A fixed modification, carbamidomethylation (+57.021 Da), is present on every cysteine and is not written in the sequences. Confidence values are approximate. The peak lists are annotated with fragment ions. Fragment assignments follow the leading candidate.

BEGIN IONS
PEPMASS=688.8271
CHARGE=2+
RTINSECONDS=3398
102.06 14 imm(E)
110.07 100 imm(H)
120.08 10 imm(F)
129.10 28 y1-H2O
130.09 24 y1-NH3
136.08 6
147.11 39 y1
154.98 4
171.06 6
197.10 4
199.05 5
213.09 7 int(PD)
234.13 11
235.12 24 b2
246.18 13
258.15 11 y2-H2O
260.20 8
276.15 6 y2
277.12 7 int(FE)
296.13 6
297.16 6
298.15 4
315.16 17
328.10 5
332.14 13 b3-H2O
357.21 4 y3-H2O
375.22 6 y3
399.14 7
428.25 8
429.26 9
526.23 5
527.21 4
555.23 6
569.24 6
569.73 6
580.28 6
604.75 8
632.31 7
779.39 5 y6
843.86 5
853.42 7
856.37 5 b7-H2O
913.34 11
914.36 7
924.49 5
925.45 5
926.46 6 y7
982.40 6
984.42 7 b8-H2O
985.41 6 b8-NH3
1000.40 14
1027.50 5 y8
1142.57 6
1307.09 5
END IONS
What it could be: {"HPDTFFEQVEK": "almost certain, 99%"}
Chemical formula: C63H89N15O20
Precursor mass error: -0.9 ppm
From protein: Capsular polysaccharide biosynthesis protein Cps4K (cps4K, A0A0H2UNG2)
Taxon: Streptococcus pneumoniae
Measured neutral mass: 1375.640 Da

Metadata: The biological material was derived from Streptococcus pneumoniae TIGR4. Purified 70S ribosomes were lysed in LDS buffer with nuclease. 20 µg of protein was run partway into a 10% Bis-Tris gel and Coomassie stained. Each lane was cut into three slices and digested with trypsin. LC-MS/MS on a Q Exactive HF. Sample details: strain: TIGR4; material: purified 70S ribosome; extract: in-gel trypsin digest, three gel slices. Cleavage enzyme: trypsin. The instrument was Q Exactive HF.